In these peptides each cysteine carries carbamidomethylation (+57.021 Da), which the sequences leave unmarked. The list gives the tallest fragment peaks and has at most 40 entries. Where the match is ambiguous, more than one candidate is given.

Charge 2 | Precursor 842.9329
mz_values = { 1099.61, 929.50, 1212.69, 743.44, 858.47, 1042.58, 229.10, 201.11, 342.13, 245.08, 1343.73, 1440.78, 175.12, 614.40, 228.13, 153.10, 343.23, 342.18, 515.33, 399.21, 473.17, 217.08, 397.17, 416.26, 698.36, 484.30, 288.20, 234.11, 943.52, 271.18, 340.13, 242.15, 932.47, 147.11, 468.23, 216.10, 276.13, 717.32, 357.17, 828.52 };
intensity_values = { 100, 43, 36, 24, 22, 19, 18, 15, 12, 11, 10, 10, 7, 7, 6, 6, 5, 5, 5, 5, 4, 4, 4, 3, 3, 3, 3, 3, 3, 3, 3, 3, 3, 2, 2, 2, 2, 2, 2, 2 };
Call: DEPMVGLADEVLQLR [strong, 95%]
Chemical formula: C72H121N19O25S
Calculated mass: 1683.8502 Da
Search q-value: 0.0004
From protein: Tektin (g.25433, A0A1B6GWJ6)
Protein positions: 334-348
Stretches of unproven order: D1-E2, V5-L7, A8-L12
Fragment assignments: 175.12 = y1 +R | 288.20 = y2 +L | 416.26 = y3 +Q | 943.52 = y8 | 1212.69 = y11 +VGL | 1343.73 = y12 +M | 1440.78 = y13 +P | 245.08 = b2 +DE | 342.13 = b3 +P | 473.17 = b4 +M | 271.18 = y2-NH3 | 217.08 = a2 | 242.15 = internal GLA

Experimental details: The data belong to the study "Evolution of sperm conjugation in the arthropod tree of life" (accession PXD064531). Experimental condition: organism: Lepyronia quadrangularis; material: spermatostyles (pooled from several males); extract: SDS-PAGE gel slice, in-gel tryptic digest; fraction: gel slice 2. Digestion was done with trypsin. Measurements were performed with Orbitrap Fusion Lumos as the instrument.